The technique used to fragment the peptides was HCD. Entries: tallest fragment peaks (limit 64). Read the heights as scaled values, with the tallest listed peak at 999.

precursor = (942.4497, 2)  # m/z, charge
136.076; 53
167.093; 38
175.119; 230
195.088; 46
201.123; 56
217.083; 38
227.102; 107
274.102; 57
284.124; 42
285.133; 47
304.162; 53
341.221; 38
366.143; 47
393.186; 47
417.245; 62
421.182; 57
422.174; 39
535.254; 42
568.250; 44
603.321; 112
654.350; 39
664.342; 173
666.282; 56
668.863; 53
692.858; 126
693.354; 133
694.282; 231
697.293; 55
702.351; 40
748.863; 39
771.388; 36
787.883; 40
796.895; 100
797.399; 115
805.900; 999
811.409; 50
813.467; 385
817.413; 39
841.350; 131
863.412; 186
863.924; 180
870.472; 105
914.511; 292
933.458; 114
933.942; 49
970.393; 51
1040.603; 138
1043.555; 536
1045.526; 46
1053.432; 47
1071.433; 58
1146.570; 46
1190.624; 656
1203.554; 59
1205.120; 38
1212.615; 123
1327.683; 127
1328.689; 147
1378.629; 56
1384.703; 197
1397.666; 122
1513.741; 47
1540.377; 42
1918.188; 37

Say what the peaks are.
  175.119 y(1) +R
  304.162 y(2) +E
  417.245 y(3) +I
  603.321 y(4) +W
  813.467 y(6) +PI
  914.511 y(7) +T
  1043.555 y(8) +E
  1190.624 y(9) +F
  1327.683 y(10) +H
  664.342 y(10) 2+
  1384.703 y(11) +G
  692.858 y(11) 2+
  1513.741 y(12) +E
  805.900 y(13) 2+ +P
  863.412 y(14) 2+ +D
  274.102 b(3) +SAD
  694.282 b(7)
  841.350 b(8) +F
  421.182 b(8) 2+
  970.393 b(9) +E
  1071.433 b(10) +T
  748.863 y(12)-NH3 2+
  796.895 y(13)-H2O 2+
  797.399 y(13)-NH3 2+
  1053.432 b(10)-H2O
  666.282 a(7)
  933.458 p-H2O 2+
  933.942 p-NH3 2+
  167.093 int GH-CO
  195.088 int GH
  227.102 int PE
  284.124 int ADP
  285.133 int HF
  568.250 int PEGHF
  697.293 int PEGHFE
  693.354 y(11) 2+ 13C
  1328.689 y(10) 13C

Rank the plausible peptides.
SADPEGHFETPIWIER
Probability correct: 99%